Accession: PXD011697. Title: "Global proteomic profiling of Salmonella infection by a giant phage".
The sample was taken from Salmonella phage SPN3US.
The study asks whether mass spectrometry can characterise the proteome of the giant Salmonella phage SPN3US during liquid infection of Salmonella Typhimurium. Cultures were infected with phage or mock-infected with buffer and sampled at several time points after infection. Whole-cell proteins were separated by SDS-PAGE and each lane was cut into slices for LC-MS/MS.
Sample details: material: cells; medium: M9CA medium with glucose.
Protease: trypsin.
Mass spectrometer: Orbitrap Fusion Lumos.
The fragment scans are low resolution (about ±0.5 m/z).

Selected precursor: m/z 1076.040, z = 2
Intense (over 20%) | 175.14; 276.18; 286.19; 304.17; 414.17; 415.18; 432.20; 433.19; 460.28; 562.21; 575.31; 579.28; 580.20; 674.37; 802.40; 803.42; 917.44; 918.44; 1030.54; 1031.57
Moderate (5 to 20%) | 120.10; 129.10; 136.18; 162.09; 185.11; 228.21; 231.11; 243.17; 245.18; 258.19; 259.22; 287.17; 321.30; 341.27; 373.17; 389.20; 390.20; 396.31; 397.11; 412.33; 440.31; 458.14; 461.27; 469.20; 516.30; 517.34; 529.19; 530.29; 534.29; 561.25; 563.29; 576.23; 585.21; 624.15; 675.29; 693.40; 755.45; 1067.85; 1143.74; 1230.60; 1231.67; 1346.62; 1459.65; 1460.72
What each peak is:
175.14  y1
276.18  y2
389.20  y3
460.28  y4
575.31  y5
802.40  y8
917.44  y9
1030.54  y10
1143.74  y11
1230.60  y12
304.17  b2
432.20  b3
579.28  b4
258.19  y2-H2O
286.19  b2-H2O
414.17  b3-H2O
561.25  b4-H2O
562.21  b4-NH3
1460.72  b13-NH3
162.09  a1
674.37  y6 or b5-H2O
1459.65  y14 or b13-H2O
120.10  imm. F
433.19  b3 M+1
461.27  y4 M+1
563.29  b4-NH3 M+1
576.23  y5 M+1
803.42  y8 M+1
1231.67  y12 M+1
Leading candidate: (+42.01)-FNQFINDSLLDGAVDALTR (likely)